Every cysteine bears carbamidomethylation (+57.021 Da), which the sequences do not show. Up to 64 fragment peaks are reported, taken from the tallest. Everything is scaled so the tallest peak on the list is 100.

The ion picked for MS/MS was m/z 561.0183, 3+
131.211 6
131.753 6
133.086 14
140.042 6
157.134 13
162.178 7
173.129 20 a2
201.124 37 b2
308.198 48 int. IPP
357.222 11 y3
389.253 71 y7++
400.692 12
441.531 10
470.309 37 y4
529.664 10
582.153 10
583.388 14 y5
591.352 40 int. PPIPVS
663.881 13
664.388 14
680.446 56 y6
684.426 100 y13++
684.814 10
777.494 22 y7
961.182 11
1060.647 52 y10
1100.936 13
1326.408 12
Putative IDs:
- SLIPPIPVSPPILAPR(me) [99%]
Mods: methylation on R16
Formula: C81H137N19O19
Error: -0.4 ppm
Explained intensity: 75%
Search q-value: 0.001
Species: Homo sapiens

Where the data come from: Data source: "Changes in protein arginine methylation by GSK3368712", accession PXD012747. The sample is from Homo sapiens. Digested with trypsin. Fragmentation: HCD.